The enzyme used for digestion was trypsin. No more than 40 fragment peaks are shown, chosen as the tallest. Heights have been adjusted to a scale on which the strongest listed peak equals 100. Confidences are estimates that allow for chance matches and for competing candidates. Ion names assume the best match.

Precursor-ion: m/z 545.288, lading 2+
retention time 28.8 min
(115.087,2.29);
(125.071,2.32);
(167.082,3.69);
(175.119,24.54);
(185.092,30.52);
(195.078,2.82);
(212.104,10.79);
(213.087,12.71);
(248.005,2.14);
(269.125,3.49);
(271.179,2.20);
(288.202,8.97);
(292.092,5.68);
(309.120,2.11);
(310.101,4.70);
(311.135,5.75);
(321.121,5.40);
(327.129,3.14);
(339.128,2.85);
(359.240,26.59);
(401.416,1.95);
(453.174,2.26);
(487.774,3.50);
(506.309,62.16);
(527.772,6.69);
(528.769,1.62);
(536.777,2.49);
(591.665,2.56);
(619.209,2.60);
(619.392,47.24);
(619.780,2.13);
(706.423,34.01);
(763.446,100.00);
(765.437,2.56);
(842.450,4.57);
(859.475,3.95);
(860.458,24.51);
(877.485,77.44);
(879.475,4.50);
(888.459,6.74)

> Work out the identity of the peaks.
763.446 (y7) | 877.485 (y8) | 506.309 (y4) | 619.392 (y5) | 706.423 (y6) | 185.092 (a2) | 359.240 (y3) | 175.119 (y1) | 860.458 (y8-NH3) | 213.087 (b2) | 212.104 (internal PN) | 288.202 (y2) | 310.101 (b3-NH3) | 859.475 (y8-H2O) | 487.774 (y9^2) | 269.125 (internal PNG) | 327.129 (b3) | 195.078 (b2-H2O) | 536.777 (precursor-NH3^2) | 453.174 (b5-H2O) | 271.179 (y2-NH3) | 309.120 (b3-H2O)

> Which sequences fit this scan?
DPNGSLFAIR 99%

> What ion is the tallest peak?
That peak, m/z 763.446, is y7: the last 7 residues (GSLFAIR), charge 1+.